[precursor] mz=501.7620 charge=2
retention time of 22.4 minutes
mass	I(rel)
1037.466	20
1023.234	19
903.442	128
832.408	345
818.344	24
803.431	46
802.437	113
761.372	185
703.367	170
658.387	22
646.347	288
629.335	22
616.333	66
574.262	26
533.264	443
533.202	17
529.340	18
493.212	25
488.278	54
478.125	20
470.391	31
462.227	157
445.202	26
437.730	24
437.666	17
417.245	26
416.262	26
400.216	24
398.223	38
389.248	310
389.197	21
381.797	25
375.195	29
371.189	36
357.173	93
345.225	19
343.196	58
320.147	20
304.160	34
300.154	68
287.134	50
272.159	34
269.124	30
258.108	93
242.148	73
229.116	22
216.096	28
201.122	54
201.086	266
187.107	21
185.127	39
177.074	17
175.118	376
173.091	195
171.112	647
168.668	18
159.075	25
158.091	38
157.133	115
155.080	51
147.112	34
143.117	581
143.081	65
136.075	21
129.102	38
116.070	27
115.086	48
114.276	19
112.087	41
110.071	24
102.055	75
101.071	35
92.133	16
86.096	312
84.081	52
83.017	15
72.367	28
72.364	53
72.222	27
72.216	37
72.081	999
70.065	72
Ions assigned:
y1: 175.12
y2: 304.16
y3: 375.20
y4: 462.23
y5: 533.26
y6: 646.35
y7: 761.37
y8: 832.41
y9: 903.44
b2: 171.11
b3: 242.15
b4: 357.17
y1-NH3: 158.09
y2-NH3: 287.13
y4-NH3: 445.20
a2: 143.12
int AA-CO: 115.09
int AA: 143.08
int IA-CO: 157.13
int AS: 159.08
int IA: 185.13
int DI-CO: 201.12
int DI: 229.12
int AAD: 258.11
int IAS: 272.16
int IASA: 343.20
int AADI: 371.19
imm(V): 72.08
imm(L/I): 86.10
imm(E): 102.06
imm(R-NH3): 112.09
Possible sequences: {"VAADIASAER": "high"}
Mods: none
Molecular formula: C41H71N13O16
Matched intensity: 69%
Protein's organism: Nitrospira moscoviensis
Likely co-fragmented peptide: AEVSQALER (2+, m/z 501.76): b2 201.09, b3 300.15, y3 417.25, y4 488.28, y5 616.33, y6 703.37, y7 802.44

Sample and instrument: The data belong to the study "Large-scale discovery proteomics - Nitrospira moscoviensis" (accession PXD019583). Sample origin: Nitrospira moscoviensis. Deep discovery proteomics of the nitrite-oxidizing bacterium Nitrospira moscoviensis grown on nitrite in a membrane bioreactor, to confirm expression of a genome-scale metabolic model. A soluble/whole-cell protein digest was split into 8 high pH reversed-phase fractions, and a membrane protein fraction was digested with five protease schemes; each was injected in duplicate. The sample: run type: fraction series; strain: M-1; genome: NZ_CP011801.1; material: cells; medium: NOB mineral salts medium with nitrite; setting: membrane bioreactor, steady state; extract: soluble protein fraction, high pH reversed-phase fractionated; fraction: high pH fraction 1. The protein sample was treated with trypsin for digestion. Recorded on Q Exactive.